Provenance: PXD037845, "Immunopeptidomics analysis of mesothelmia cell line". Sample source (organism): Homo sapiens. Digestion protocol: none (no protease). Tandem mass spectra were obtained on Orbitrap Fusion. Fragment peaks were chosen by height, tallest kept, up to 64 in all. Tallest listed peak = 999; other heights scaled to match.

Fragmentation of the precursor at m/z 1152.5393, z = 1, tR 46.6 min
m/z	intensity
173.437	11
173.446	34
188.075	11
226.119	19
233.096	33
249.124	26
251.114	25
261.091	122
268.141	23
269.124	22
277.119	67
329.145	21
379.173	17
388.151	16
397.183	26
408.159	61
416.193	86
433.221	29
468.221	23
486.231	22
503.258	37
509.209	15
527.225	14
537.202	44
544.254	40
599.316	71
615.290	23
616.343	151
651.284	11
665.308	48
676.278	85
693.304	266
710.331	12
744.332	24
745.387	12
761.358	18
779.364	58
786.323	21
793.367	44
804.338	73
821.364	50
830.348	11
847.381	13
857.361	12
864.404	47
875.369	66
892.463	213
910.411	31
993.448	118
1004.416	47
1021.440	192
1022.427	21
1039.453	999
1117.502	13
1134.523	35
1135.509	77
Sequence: MEFERQAEI
Confidence in the match: 99%
Molecular formula: C49H77N13O17S | Share of listed intensity explained: 47% | Cleavages seen: 6 of 8 | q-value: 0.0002 | Protein match: Charged multivesicular body protein 2a (CHMP2A, O43633) | Order taken from the database: M1-E2, A7-E8
Fragment annotation: 233.096 = a2; 249.124 = internal EF-CO; 261.091 = b2; 277.119 = internal EF; 329.145 = internal QAE; 408.159 = b3; 433.221 = internal FER; 509.209 = a4; 537.202 = b4; 599.316 = y5-NH3; 616.343 = y5; 665.308 = a5; 676.278 = b5-NH3; 693.304 = b5; 745.387 = y6; 793.367 = a6; 804.338 = b6-NH3; 821.364 = b6; 875.369 = b7-NH3; 993.448 = a8; 1004.416 = b8-NH3; 1021.440 = b8; 1134.523 = precursor-H2O; 1135.509 = precursor-NH3